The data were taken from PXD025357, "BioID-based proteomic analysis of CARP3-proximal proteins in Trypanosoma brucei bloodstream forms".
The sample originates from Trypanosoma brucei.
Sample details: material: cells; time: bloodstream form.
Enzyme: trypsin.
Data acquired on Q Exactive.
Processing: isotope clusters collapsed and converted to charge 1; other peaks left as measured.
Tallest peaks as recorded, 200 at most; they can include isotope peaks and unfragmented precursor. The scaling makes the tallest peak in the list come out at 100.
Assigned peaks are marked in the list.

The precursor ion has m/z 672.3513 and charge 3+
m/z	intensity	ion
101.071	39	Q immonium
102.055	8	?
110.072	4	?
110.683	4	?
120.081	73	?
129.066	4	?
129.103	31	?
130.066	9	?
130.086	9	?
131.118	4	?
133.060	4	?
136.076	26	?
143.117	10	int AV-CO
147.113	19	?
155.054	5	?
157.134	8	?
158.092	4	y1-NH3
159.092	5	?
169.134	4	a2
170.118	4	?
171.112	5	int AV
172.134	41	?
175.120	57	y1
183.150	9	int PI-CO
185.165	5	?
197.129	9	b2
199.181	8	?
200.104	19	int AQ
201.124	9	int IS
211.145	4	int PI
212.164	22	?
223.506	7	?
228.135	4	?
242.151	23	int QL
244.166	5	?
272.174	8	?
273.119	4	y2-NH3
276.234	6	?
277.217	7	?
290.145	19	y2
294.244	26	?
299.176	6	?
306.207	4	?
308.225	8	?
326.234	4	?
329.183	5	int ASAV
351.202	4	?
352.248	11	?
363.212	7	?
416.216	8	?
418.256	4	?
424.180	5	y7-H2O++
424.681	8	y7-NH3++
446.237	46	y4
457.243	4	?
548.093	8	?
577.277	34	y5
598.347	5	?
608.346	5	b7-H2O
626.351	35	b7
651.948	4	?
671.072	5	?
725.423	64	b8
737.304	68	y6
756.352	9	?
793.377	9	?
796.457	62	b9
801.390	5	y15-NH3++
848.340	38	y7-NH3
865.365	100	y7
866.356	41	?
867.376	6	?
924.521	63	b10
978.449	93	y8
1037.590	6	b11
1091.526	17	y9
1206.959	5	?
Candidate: VPISASAVAQLLQC[Carbamidomethyl]MGVDR [almost certain, 99%]
Formula: C85H147N25O27S2
Backbone bonds with an ion: 12 of 18
From protein: ribose-phosphate diphosphokinase (Tb11.02.0530, Q386K8)
Residues: 227-245
Taxon: Trypanosoma brucei
Order taken from the database: V1-P2, I3-A7, G16-V17